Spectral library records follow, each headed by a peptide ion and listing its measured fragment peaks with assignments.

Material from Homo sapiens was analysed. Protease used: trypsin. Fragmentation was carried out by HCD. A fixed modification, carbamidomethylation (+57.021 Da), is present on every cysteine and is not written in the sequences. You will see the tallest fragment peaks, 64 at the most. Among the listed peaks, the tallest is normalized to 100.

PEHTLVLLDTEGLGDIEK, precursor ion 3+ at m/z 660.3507
<pre>
• '110.07': 5 [H immonium]
• '120.08': 5
• '129.10': 8 [y1-H2O]
• '147.11': 11 [y1]
• '159.09': 7
• '199.18': 7 [LL-CO internal]
• '201.12': 11 [LD-CO internal]
• '203.10': 7 [TE-CO internal]
• '217.08': 9 [DT internal]
• '227.10': 7 [b2]
• '227.18': 6 [LL internal]
• '229.12': 7 [LD internal]
• '231.10': 6 [TE internal]
• '244.17': 9
• '258.15': 8 [y2-H2O]
• '276.16': 10 [y2]
• '286.14': 5 [LGD internal]
• '328.11': 5
• '339.19': 9 [b6^2]
• '342.20': 8 [LLD internal]
• '343.16': 5 [GLGD internal]
• '364.16': 7 [b3]
• '389.24': 13 [y3]
• '395.73': 14 [b7^2]
• '403.16': 10
• '452.27': 5 [b8^2]
• '465.21': 8 [b4]
• '478.28': 5
• '504.27': 7 [y4]
• '509.78': 12 [b9^2]
• '550.30': 6 [a5]
• '551.30': 9 [b10-H2O^2]
• '560.29': 14
• '561.29': 50 [y5]
• '567.30': 5
• '578.29': 30 [b5]
• '586.30': 5 [y11-H2O^2]
• '595.30': 8 [y11^2]
• '595.80': 14
• '649.37': 5 [a6]
• '674.38': 15 [y6]
• '677.36': 67 [b6]
• '731.39': 100 [y7]
• '772.44': 13 [b7-H2O]
• '777.46': 5
• '782.45': 5
• '790.45': 60 [b7]
• '802.42': 8
• '809.42': 5
• '842.43': 8 [y8-H2O]
• '848.49': 8
• '860.44': 33 [y8]
• '875.48': 7
• '903.53': 12 [b8]
• '940.46': 11
• '949.53': 5
• '961.49': 23 [y9]
• '1018.56': 13 [b9]
• '1053.54': 8
• '1058.50': 14 [y10-H2O]
• '1076.51': 37 [y10]
• '1171.60': 5
• '1189.60': 13 [y11]
• '1207.64': 6
</pre>
Conf.: 99%

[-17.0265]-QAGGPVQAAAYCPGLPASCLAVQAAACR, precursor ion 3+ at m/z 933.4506
<pre>
• '101.07': 4 [Q immonium]
• '120.08': 7
• '133.04': 13 [C(cam) immonium]
• '136.08': 14 [Y immonium]
• '141.10': 7 [PA-CO internal]
• '147.11': 6
• '155.08': 16 [a2]
• '169.10': 11 [PA internal]
• '169.13': 59 [PV-CO internal]
• '175.12': 13 [y1]
• '181.10': 6
• '197.13': 4 [PV internal]
• '200.10': 7 [QA internal]
• '212.10': 7 [a3]
• '240.17': 11
• '256.13': 10 [PAS internal]
• '268.17': 12 [PGL internal]
• '271.14': 4 [QAA internal]
• '283.18': 9
• '297.12': 26 [b4]
• '315.11': 11 [CPG internal]
• '324.10': 4 [YC internal]
• '325.15': 8
• '325.19': 10 [PVQ internal]
• '335.15': 11 [y2]
• '366.18': 25 [a5]
• '394.17': 38 [b5]
• '400.20': 10
• '406.19': 31 [y3]
• '428.20': 10 [CPGL internal]
• '432.19': 7 [ASCL internal]
• '465.25': 90 [a6]
• '466.19': 4
• '476.24': 4
• '477.23': 21 [y4]
• '493.24': 100 [b6]
• '529.24': 7 [PASCL internal]
• '548.26': 27 [y5]
• '600.29': 11 [PASCLA internal]
• '621.31': 19 [b7]
• '622.30': 7
• '676.32': 37 [y6]
• '687.84': 31 [y13^2]
• '692.34': 64 [b8]
• '699.35': 4
• '745.38': 7
• '763.38': 31 [b9]
• '775.40': 23 [y7]
• '777.39': 7
• '804.38': 7
• '821.42': 29 [y16^2]
• '834.41': 22 [b10]
• '846.43': 27 [y8]
• '901.93': 7
• '959.52': 13 [y9]
• '1076.56': 4
• '1119.54': 10 [y10]
• '1206.59': 16 [y11]
• '1207.57': 9
• '1374.67': 55 [y13]
• '1377.65': 9
• '1641.79': 9
• '1642.83': 6
• '1643.82': 7
</pre>
Conf.: 99%

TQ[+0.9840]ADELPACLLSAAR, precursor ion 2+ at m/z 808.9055
<pre>
• '101.07': 2
• '102.06': 5 [E immonium]
• '120.08': 20
• '129.07': 5
• '129.10': 11
• '130.09': 8
• '133.04': 5 [C(cam) immonium]
• '136.08': 9
• '143.12': 3
• '147.11': 8
• '155.08': 2
• '159.08': 4 [SA internal]
• '169.10': 4 [PA internal]
• '169.13': 4
• '171.11': 6
• '173.13': 5 [LS-CO internal]
• '175.12': 8 [y1]
• '183.11': 4 [LS-H2O internal]
• '183.15': 4 [LP-CO internal]
• '185.09': 6
• '185.17': 2
• '187.07': 8 [AD internal]
• '197.13': 7
• '199.11': 4
• '199.18': 4
• '201.12': 5 [LS internal]
• '203.10': 10 [a2]
• '211.15': 4 [LP internal]
• '215.14': 11 [EL-CO internal]
• '221.13': 9
• '231.10': 21 [b2]
• '233.17': 4
• '242.15': 4
• '243.14': 5 [EL internal]
• '245.08': 6 [DE internal]
• '286.14': 2
• '302.14': 6 [b3]
• '303.22': 4
• '316.12': 11 [Q[+0.9840]AD internal]
• '326.17': 5
• '358.16': 5 [DEL internal]
• '399.15': 2 [b4-H2O]
• '404.23': 6 [y4]
• '412.22': 4
• '417.16': 6 [b4]
• '479.76': 7 [y9^2]
• '504.76': 2
• '517.31': 4 [y5]
• '528.20': 4 [b5-H2O]
• '546.20': 2 [b5]
• '576.31': 7
• '602.32': 4
• '631.30': 2 [a6]
• '641.28': 6 [b6-H2O]
• '659.29': 4 [b6]
• '790.43': 4 [y7]
• '795.46': 3
• '861.46': 4 [y8]
• '882.92': 5
• '958.52': 100 [y9]
• '1071.60': 11 [y10]
• '1072.59': 6
• '1200.63': 5 [y11]
• '1386.70': 2 [y13]
</pre>
Conf.: 99%

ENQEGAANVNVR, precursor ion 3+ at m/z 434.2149
<pre>
• '129.10': 21
• '130.09': 5
• '147.11': 11
• '158.09': 6 [y1-NH3]
• '169.10': 5
• '175.12': 41 [y1]
• '181.06': 6
• '186.09': 13 [AN internal]
• '186.12': 18 [NV-CO internal]
• '189.09': 9
• '209.06': 7
• '210.95': 14
• '212.95': 6
• '214.12': 12 [NV internal]
• '216.14': 16
• '217.08': 7
• '226.08': 23 [b2-H2O]
• '234.15': 43
• '240.10': 6 [QE-H2O internal]
• '240.14': 10
• '241.08': 6
• '243.11': 6 [NQ internal]
• '257.16': 9 [y2-NH3]
• '258.11': 7 [QE internal]
• '270.15': 5
• '274.19': 33 [y2]
• '297.12': 6 [QEG-H2O internal]
• '298.10': 12
• '303.17': 6
• '315.13': 11 [QEG internal]
• '321.18': 30
• '337.12': 12
• '354.14': 16 [b3-H2O]
• '355.12': 6
• '369.14': 6
• '371.21': 24 [y3-NH3]
• '372.15': 5 [b3]
• '388.23': 100 [y3]
• '416.25': 25
• '460.15': 7
• '466.16': 13
• '483.19': 7 [b4-H2O]
• '487.30': 60 [y4]
• '488.15': 7
• '497.29': 16
• '505.17': 6
• '506.15': 10
• '523.18': 19
• '524.18': 8
• '540.21': 12 [b5-H2O]
• '541.20': 7 [b5-NH3]
• '558.22': 9 [b5]
• '567.29': 9
• '584.32': 32 [y5-NH3]
• '594.22': 9
• '595.21': 7
• '601.35': 58 [y5]
• '611.25': 7 [b6-H2O]
• '612.23': 10 [b6-NH3]
• '629.26': 7 [b6]
• '642.36': 22
• '655.36': 29 [y6-NH3]
• '672.38': 15 [y6]
• '771.40': 6
</pre>
Conf.: 99%